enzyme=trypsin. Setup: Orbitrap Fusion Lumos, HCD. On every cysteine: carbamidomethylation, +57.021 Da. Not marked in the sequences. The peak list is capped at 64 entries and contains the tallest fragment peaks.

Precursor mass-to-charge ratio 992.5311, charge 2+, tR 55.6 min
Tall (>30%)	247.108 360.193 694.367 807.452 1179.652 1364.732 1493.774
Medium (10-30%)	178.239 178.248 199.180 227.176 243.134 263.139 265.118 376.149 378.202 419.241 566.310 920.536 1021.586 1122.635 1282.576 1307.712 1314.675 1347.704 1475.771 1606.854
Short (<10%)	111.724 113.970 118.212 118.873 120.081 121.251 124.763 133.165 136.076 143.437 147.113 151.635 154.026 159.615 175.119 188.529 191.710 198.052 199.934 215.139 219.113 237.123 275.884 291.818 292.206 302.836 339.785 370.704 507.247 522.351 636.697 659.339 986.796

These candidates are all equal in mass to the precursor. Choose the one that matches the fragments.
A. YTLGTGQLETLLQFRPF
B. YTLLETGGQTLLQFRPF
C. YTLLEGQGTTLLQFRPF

Select C (YTLLEGQGTTLLQFRPF). In terms of matched b and y ions, the counts are 10 for A, 12 for B and 15 for C.

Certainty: 0.99
Peak annotations:
  263.139 y2
  419.241 y3
  566.310 y4
  694.367 y5
  807.452 y6
  920.536 y7
  1021.586 y8
  1122.635 y9
  1179.652 y10
  1307.712 y11
  1364.732 y12
  1493.774 y13
  1606.854 y14
  265.118 b2
  378.202 b3
  1347.704 y12-NH3
  1475.771 y13-H2O
  247.108 b2-H2O
  360.193 b3-H2O
  659.339 b6-H2O
  237.123 a2
  199.180 int. LL-CO
  215.139 int. TL
  227.176 int. LL
  243.134 int. LE
  120.081 immonium F
  136.076 immonium Y